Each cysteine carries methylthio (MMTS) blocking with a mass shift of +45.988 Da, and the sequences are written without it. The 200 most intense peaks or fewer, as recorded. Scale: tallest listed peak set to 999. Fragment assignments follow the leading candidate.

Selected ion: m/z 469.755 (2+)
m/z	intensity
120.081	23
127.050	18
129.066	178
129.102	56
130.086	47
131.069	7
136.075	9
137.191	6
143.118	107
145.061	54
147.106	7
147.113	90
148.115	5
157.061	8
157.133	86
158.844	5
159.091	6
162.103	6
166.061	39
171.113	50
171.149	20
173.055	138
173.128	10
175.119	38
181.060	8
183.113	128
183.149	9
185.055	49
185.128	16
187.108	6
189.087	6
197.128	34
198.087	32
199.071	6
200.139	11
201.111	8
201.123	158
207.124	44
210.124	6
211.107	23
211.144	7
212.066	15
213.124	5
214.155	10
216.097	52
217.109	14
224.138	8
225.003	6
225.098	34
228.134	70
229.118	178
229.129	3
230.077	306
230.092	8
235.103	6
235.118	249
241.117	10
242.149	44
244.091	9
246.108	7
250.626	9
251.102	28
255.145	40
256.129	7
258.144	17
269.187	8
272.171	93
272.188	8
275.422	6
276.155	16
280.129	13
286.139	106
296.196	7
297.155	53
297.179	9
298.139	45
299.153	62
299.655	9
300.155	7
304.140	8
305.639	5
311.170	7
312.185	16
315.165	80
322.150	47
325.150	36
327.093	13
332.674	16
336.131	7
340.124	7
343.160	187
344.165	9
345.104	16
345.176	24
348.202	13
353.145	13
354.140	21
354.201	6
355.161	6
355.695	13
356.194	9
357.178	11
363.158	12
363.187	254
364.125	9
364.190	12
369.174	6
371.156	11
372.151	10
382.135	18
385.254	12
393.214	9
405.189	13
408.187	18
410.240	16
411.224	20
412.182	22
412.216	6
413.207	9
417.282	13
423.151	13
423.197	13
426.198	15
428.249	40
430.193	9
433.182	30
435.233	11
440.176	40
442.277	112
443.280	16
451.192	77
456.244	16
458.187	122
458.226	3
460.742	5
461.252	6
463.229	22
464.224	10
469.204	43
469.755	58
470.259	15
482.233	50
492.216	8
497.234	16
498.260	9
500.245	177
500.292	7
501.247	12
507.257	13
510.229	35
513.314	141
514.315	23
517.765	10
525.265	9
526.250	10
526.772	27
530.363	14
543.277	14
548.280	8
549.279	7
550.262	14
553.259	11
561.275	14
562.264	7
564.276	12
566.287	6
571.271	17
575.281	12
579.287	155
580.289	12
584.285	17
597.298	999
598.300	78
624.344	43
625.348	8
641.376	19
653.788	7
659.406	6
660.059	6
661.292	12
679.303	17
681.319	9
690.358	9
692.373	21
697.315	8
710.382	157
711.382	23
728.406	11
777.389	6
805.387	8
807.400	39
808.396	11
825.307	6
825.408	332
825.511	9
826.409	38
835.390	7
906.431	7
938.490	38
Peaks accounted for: y1 +R 175.119, y2 +P 272.171, y3 +L 385.254, y4 +G 442.277, y5 +A 513.314, y6 +Q 641.376, y7 +S 728.406, b2 +[-17.0265]-QV 211.107, b3 +S 298.139, b4 +Q 426.198, b5 +A 497.234, y2-NH3 255.145, y6-NH3 624.344, b3-H2O 280.129, b4-H2O 408.187, a2 183.113, prec++ 469.755, y4 M+1 443.280, prec++ M+1 470.259, y5 M+1 514.315, y6-NH3 M+1 625.348
Top hit: [-17.0265]-QVSQAGLPR - highly likely
Modified residues: cyclisation to pyroglutamate on the N-terminus | Molecular formula: C40H67N13O13 | Backbone bonds with an ion: 7 of 8 | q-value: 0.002 | Measured neutral mass: 937.495 Da
Probably mixed in: GALDGGLDIPHSEK, charge 3, m/z 470.24; its peaks: b2 129.066, y1 147.113, b3 242.149, y2 276.155, b4 357.178, y3 363.187, y4 500.245, y5 597.298, y6 710.382, y7 825.408, y8 938.490

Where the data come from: Sample origin: Marchantia polymorpha. Cleaved with trypsin. Acquired on Orbitrap Exploris 480 with HCD.